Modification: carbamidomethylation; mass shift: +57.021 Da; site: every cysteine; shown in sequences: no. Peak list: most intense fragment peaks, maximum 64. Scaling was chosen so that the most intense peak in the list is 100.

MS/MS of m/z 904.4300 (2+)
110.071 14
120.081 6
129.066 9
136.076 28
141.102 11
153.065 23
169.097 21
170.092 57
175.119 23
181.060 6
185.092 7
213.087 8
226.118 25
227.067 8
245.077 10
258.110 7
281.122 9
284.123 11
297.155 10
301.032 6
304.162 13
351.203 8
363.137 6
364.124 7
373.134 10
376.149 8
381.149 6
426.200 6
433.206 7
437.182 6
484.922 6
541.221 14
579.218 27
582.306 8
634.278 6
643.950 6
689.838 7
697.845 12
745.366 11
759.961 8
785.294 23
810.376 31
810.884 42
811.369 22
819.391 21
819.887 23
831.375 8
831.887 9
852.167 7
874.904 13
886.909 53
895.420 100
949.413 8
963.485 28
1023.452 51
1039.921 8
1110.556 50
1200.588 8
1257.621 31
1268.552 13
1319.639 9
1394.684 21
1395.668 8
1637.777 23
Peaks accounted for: [(175.119, "y1"), (304.162, "y2"), (433.206, "y3"), (963.485, "y8"), (1110.556, "y9"), (1257.621, "y10"), (1394.684, "y11"), (697.845, "y11++"), (1637.777, "y13"), (819.391, "y13++"), (810.376, "y13-H2O++"), (810.884, "y13-NH3++"), (281.122, "b2-H2O"), (895.420, "prec-H2O++"), (381.149, "int. QDH"), (110.071, "H immonium"), (120.081, "F immonium"), (819.887, "y13++ 13C")]
Interpretation: (ac)-QQDHFFQAAFLEER [0.90]
Elemental formula: C82H114N22O25
Bonds covered: 8 of 13
Protein: Pleckstrin (PLEK, P08567)
Taxon: Homo sapiens
Stretches of unproven order: Q2-D3, Q7-L11

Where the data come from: Sample from Homo sapiens. The peptides result from digestion with trypsin. Note that fragmentation was by HCD.